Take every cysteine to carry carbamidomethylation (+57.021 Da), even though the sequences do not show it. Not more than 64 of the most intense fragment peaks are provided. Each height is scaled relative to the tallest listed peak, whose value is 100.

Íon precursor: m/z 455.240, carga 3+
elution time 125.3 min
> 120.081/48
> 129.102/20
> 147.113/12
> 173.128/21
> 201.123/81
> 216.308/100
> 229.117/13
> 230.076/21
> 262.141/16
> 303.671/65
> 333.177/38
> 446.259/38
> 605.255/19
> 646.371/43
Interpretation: DLDNFLSIIADK - very strong
Chemical formula: C61H98N14O21
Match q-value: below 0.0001
Protein's organism: Streptococcus mutans
Order taken from the database: D1-L2, D3-F5, S7-I8
Ions assigned:
  120.08 imm. F
  129.10 y1-H2O
  147.11 y1
  201.12 a2
  229.12 b2
  230.08 int(DN)
  262.14 y2
  333.18 y3
  446.26 y4
  605.26 b5
  646.37 y6

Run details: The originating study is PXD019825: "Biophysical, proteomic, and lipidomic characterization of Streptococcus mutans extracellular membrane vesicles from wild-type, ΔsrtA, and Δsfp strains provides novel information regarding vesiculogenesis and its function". Derived from Streptococcus mutans serotype C. Sample conditions: material: cytoplasmic membrane; medium: Terleckyj defined medium; genotype: wild type. Digestion protease: trypsin. Instrument: Q Exactive HF.